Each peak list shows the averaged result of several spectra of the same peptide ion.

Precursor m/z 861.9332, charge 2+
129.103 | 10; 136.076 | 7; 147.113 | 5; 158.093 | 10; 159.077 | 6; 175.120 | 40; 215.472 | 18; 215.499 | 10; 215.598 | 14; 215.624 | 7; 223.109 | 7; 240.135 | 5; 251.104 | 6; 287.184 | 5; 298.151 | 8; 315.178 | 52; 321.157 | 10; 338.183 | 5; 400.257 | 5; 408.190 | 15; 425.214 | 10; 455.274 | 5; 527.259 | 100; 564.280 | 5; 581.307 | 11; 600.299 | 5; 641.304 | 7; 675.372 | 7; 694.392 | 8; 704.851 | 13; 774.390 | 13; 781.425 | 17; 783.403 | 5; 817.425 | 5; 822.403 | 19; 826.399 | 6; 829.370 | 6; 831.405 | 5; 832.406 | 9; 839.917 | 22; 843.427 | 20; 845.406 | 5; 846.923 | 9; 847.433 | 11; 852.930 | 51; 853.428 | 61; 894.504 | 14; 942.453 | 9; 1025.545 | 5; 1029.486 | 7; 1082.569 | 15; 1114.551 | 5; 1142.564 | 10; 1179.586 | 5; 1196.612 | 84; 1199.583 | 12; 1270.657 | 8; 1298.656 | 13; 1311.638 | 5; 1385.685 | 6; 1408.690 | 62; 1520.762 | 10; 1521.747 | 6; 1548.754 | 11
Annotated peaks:
ion	m/z
y1 +R	175.120
y2 +Y	338.183
y3 +S	425.214
y5 +GV	581.307
y6 +L	694.392
y7 +S	781.425
y8 +L	894.504
y9 +M	1025.545
y10 +G	1082.569
y11 +N	1196.612
y12 +D	1311.638
y13 +P	1408.690
y13^2	704.851
b2 +GT	159.077
b3 +R	315.178
b5 +PD	527.259
b6 +N	641.304
b8 +GM	829.370
b9 +L	942.453
b10 +S	1029.486
b11 +L	1142.564
b12 +G	1199.583
b12^2	600.299
b13 +V	1298.656
b14 +S	1385.685
b15 +Y	1548.754
y1-NH3	158.093
y2-NH3	321.157
y3-NH3	408.190
y5-NH3	564.280
y11-NH3	1179.586
y14-NH3^2	774.390
b3-NH3	298.151
a3	287.184
a13	1270.657
a15	1520.762
p-H2O^2	852.930
p-NH3^2	853.428
int SY-CO	223.109
int SY	251.104
imm Y	136.076
a15 isotope	1521.747
Interpretation: GTRPDNGMLSLGVSYR
Estimated confidence: 99%
Mods: none | Elemental formula: C72H119N23O24S | Matched intensity: 79% | Backbone bonds with an ion: 14 of 15 | Protein's organism: Escherichia coli | Order taken from the database: G1-T2

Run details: Species: Escherichia coli. The spectra were recorded with HCD fragmentation.